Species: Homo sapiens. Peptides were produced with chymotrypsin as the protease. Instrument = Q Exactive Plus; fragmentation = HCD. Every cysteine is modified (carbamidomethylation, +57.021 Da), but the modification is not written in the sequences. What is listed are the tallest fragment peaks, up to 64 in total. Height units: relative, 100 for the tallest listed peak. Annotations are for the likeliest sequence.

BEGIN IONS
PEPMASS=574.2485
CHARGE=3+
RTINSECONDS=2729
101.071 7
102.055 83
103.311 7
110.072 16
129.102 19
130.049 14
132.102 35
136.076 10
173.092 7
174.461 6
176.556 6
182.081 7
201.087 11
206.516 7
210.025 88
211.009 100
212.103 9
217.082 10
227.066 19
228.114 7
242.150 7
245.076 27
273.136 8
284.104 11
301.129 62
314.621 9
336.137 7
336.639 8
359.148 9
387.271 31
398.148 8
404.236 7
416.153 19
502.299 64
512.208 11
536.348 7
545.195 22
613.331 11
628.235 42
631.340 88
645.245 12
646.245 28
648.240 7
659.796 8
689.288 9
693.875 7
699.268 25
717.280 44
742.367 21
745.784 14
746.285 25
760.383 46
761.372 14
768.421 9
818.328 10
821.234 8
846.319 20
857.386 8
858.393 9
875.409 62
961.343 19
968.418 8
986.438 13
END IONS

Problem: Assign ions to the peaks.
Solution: 132.10 (y1), 387.27 (y3), 502.30 (y4), 631.34 (y5), 760.38 (y6), 875.41 (y7), 301.13 (b2), 416.15 (b3), 545.20 (b4), 646.25 (b5), 717.28 (b6), 359.15 (b6^2), 846.32 (b7), 961.34 (b8), 745.78 (b12^2), 613.33 (y5-H2O), 742.37 (y6-H2O), 857.39 (y7-H2O), 858.39 (y7-NH3), 986.44 (y8-H2O), 398.15 (b3-H2O), 628.24 (b5-H2O), 314.62 (b5-H2O^2), 699.27 (b6-H2O), 273.14 (a2), 689.29 (a6), 818.33 (a7), 173.09 (internal TA), 201.09 (internal AQ[+0.9840]), 217.08 (internal DE-CO), 227.07 (internal DE-H2O), 245.08 (internal DE), 102.06 (imm E), 110.07 (imm H), 136.08 (imm Y), 746.29 (b12^2 iso1)

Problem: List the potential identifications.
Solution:
* YHDETAQ[+0.9840]DEEDRVL (prob. 99%)